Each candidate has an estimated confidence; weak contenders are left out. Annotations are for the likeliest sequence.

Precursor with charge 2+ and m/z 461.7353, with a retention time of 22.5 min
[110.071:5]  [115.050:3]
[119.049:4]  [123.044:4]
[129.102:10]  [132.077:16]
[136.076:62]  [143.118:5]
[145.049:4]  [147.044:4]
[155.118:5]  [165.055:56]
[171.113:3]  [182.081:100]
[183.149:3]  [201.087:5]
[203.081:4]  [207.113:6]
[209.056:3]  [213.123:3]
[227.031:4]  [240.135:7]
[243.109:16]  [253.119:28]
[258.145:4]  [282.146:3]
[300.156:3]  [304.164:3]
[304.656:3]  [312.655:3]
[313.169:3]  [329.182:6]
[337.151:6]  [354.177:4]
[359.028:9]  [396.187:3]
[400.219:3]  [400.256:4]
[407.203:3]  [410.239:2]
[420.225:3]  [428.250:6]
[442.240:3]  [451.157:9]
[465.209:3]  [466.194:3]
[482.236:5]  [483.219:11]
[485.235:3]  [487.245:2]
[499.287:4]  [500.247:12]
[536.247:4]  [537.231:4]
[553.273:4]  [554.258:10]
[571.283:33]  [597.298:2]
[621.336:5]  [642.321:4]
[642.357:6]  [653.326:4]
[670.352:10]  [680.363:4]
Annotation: 182.081: y1 +Y; 253.119: y2 +A; 680.363: y6; 243.109: b2 +NQ; 500.247: b4 +KE; 571.283: b5 +A; 670.352: b6 +V; 354.177: b3-NH3; 482.236: b4-H2O; 483.219: b4-NH3; 553.273: b5-H2O; 554.258: b5-NH3; 653.326: b6-NH3; 642.357: a6; 143.118: AV-CO internal; 171.113: AV internal; 201.087: EA internal; 240.135: KE-H2O internal; 258.145: KE internal; 282.146: EAV-H2O internal; 300.156: EAV internal; 329.182: KEA internal; 428.250: KEAV internal; 136.076: imm. Y
Possible identities:
* NQKEAVAY (99%)
PTMs: none
Elemental formula: C40H63N11O14
Calculated monoisotopic mass: 921.4556 Da
Intensity explained: 61%
Bond coverage: 5 of 7
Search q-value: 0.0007
Organism: Homo sapiens
Neutral mass: 921.456 Da
Residues whose order the peaks leave open: N1-Q2, K3-E4

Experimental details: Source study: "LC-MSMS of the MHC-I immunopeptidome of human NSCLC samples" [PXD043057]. Organism: Homo sapiens. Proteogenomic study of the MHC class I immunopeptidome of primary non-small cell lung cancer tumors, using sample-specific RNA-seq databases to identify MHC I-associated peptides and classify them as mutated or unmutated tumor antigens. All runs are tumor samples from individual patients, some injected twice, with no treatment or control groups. The analysis was done without digesting the sample with a protease. Spectra were acquired on orbitrap.